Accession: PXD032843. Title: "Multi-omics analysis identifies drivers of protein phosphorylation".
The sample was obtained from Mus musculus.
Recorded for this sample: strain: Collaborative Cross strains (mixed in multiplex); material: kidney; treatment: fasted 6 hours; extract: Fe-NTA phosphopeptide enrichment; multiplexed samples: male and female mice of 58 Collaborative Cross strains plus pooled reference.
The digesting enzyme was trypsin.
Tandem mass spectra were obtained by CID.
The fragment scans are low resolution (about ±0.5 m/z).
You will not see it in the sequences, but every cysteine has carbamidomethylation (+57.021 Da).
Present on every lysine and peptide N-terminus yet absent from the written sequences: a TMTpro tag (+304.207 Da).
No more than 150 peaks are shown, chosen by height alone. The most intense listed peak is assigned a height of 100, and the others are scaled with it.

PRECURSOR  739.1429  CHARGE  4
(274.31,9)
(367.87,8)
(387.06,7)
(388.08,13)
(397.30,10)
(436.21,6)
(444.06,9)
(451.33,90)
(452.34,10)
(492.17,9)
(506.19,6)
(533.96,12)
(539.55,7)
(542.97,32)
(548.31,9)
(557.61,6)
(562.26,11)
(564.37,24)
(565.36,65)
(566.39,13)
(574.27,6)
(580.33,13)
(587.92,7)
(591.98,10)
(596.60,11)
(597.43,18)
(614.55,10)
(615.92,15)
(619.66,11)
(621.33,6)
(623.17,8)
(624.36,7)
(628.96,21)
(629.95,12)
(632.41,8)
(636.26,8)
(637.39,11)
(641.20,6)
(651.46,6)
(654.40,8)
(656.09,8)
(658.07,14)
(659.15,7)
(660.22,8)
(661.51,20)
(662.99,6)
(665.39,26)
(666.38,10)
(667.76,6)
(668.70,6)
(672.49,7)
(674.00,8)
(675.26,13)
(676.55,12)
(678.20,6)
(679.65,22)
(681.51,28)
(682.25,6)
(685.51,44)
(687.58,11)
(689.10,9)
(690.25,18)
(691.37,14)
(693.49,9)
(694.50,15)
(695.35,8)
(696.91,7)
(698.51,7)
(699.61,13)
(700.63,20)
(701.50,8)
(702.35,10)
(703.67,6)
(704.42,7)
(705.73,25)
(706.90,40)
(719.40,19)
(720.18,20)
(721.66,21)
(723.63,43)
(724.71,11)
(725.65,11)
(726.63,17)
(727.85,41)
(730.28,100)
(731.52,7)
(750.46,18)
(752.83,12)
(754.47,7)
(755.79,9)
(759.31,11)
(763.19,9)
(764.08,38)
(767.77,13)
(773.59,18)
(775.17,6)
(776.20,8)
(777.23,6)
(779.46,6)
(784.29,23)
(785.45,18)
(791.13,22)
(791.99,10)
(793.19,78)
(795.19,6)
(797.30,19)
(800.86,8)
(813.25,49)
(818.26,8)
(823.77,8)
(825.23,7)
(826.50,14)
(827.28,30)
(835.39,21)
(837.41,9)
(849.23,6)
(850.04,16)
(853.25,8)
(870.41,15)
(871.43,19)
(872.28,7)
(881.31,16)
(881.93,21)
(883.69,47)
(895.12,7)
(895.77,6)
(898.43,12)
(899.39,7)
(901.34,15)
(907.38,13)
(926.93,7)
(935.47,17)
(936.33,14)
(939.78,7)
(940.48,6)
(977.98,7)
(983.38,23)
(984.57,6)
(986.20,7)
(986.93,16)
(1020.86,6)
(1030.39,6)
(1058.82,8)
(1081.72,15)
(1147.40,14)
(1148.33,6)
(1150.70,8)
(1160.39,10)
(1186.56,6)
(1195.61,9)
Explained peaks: 451.33 y1 +K, 565.36 y2 +N, 636.26 y3 +A, 723.63 y4 +S, 793.19 y13 2+, 935.47 y16 2+ +GDL, 986.20 y17 2+ +T, 870.41 b5, 983.38 b6 +L, 542.97 b7 2+ +T, 685.51 b10 2+ +GDL, 548.31 y2-NH3 or y8 2+, 813.25 b13 2+ or b4, 452.34 y1 iso1, 566.39 y2 iso1, 724.71 y4 iso1, 984.57 b6 iso1
Potential peptides:
1. T[+79.9663]VDLGLTGDLGVVHPSLGDSANK (good)
2. TVDLGLT[+79.9663]GDLGVVHPSLGDSANK (speculative)
Same sequence; the site is what is uncertain.
Theoretical neutral mass: 2952.5455 Da
Mass error: -1.0 ppm
Backbone bonds with an ion: 8 of 22
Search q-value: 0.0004
From protein: Complex I assembly factor ACAD9, mitochondrial (Acad9, Q8JZN5)
Location: 482-504
Taxon: Mus musculus
Measured neutral mass: 2952.542 Da